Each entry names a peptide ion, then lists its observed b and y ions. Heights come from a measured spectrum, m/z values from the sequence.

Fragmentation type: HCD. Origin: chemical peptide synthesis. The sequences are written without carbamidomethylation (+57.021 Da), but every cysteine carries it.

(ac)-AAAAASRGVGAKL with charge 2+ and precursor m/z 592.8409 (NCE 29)
132.102 40 y1
185.092 789 b2
256.129 999 b3
260.197 500 y2
327.166 539 b4
331.234 80 y3
388.255 240 y4
398.203 110 b5
399.217 20 b9++
427.728 20 b10++
429.761 50 y9++
465.280 180 y10++
500.799 240 y11++
527.294 40 b12++
544.345 60 y6
641.337 90 b7
698.358 60 b8
700.446 60 y7
787.478 250 y8
797.426 340 b9
854.448 200 b10
858.516 460 y9
925.485 899 b11
929.553 529 y10
1000.590 150 y11
1053.580 40 b12
1071.627 60 y12

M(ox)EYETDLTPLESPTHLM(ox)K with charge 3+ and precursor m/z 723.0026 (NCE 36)
147.113 264 y1
277.085 930 b2
294.148 333 y2
371.699 69 y6++
407.232 291 y3
440.149 999 b3
536.279 347 y9++
544.291 375 y4
569.191 416 b4
584.805 319 y10++
645.339 83 y5
670.239 55 b5
742.392 624 y6
785.266 569 b6
829.424 652 y7
958.466 624 y8
1071.550 305 y9
1168.603 666 y10
1269.651 42 y11

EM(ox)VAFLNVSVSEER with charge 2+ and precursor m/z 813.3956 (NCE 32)
175.119 150 y1
277.085 609 b2
304.162 170 y2
376.154 310 b3
433.204 40 y3
447.191 160 b4
520.236 220 y4
594.259 70 b5
619.305 110 y5
706.337 639 y6
707.343 100 b6
805.405 300 y7
919.448 899 y8
920.455 190 b8
1032.532 909 y9
1179.600 999 y10
1250.638 719 y11
1349.706 390 y12

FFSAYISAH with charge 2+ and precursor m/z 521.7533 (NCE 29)
156.077 420 y1
227.114 220 y2
295.144 410 b2
314.146 310 y3
427.230 200 y4
590.293 280 y5
661.330 200 y6
748.362 999 y7
895.431 160 y8

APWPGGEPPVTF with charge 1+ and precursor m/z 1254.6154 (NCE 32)
169.097 20 b2
267.134 20 y2
355.176 40 b3
452.229 10 b4
463.255 50 y4
560.308 999 y5
566.272 20 b6
695.315 120 b7
792.367 20 b8
900.446 220 y9
988.489 30 b10
1086.526 30 y10
1089.536 20 b11

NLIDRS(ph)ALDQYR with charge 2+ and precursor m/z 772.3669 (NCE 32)
175.119 380 y1
228.134 230 b2
338.182 120 y2
341.218 100 b3
466.241 999 y3
544.748 300 y8++
581.268 200 y4
602.261 90 y9++
612.346 120 b5
658.803 100 y10++
694.352 120 y5
765.389 290 y6
932.387 60 y7
963.466 110 b8
1078.493 270 b9

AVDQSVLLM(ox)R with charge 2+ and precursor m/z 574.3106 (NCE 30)
175.119 80 y1
286.140 340 b3
367.715 10 y6++
414.198 310 b4
431.744 10 y7++
734.423 999 y6
862.482 300 y7
977.508 220 y8

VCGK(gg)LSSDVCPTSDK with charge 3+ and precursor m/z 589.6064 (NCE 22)
147.113 30 y1
260.106 360 b2
262.140 20 y2
274.140 50 y5++
317.128 20 b3
336.679 50 b5++
349.172 50 y3
354.155 130 y6++
380.195 80 b6++
403.689 80 y7++
423.711 30 b7++
450.219 40 y4
461.203 30 y8++
481.224 230 b8++
504.719 60 y9++
530.758 240 b9++
547.272 739 y5
604.777 50 y11++
610.774 190 b10++
672.350 110 b5
707.303 599 y6
709.824 20 b12++
725.846 70 y12++
754.357 999 y13++
759.382 70 b6
806.371 190 y7
810.853 20 b14++
834.372 539 y14++
846.414 20 b7
921.398 140 y8
961.441 150 b8
1008.430 170 y9
1060.509 120 b9
1095.462 100 y10
1208.546 50 y11
1220.540 30 b10

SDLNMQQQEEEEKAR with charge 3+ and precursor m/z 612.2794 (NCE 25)
175.119 30 y1
203.066 210 b2
246.156 30 y2
316.150 140 b3
430.193 70 b4
445.714 30 y7++
503.294 30 y4
509.744 110 y8++
561.234 30 b5
573.773 210 y9++
637.802 370 y10++
703.322 809 y11++
760.344 999 y12++
816.886 529 y13++
874.399 90 y14++
890.421 80 y7
1018.480 90 y8
1146.539 60 y9

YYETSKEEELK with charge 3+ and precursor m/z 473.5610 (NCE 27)
147.113 170 y1
260.197 120 y2
327.134 120 b2
388.213 30 y6++
389.239 30 y3
431.729 70 y7++
456.177 10 b3
482.253 280 y8++
518.282 50 y4
546.775 739 y9++
580.243 10 b9++
628.306 999 y10++
647.325 100 y5
775.420 40 y6
862.452 70 y7
963.499 90 y8
1092.542 20 y9
1159.479 20 b9

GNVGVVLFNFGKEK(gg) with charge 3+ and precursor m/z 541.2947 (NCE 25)
172.072 999 b2
261.156 60 y1
271.140 260 b3
328.162 60 b4
361.695 50 y5++
418.717 70 y6++
427.230 90 b5
492.251 260 y7++
518.293 80 y3
526.298 60 b6
548.793 300 y8++
575.315 599 y4
598.327 639 y9++
639.382 70 b7
647.861 160 y10++
676.372 819 y11++
722.383 450 y5
725.906 440 y12++
836.426 589 y6
900.494 40 b9
983.495 719 y7
1096.579 340 y8
1195.647 60 y9

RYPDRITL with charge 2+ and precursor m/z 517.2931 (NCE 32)
132.102 170 y1
233.150 420 y2
320.172 330 b2
344.680 719 b5++
357.711 100 y6++
401.222 120 b6++
439.243 40 y7++
451.746 370 b7++
502.335 849 y4
532.251 949 b4
617.362 70 y5
714.414 999 y6
877.478 669 y7

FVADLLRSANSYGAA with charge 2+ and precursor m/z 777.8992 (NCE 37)
161.092 320 y2
218.114 150 y3
247.144 999 b2
318.181 130 b3
381.177 50 y4
433.208 200 b4
544.298 10 b10++
546.292 80 b5
587.814 20 b11++
659.376 30 b6
815.477 140 b7
896.422 150 y9
902.509 60 b8
973.547 100 b9
1009.506 200 y10
1087.589 240 b10
1122.590 190 y11
1174.621 300 b11
1237.617 170 y12
1308.654 410 y13
1337.685 50 b12
1394.706 110 b13
1407.723 20 y14

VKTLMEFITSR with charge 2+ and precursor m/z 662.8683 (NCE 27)
175.119 30 y1
228.171 400 b2
262.151 40 y2
329.218 120 b3
363.199 80 y3
442.302 50 b4
476.283 60 y4
549.287 20 y9++
573.343 40 b5
613.334 330 y10++
623.351 90 y5
702.385 70 b6
752.394 260 y6
849.454 170 b7
883.434 390 y7
962.538 30 b8
996.518 310 y8
1097.566 999 y9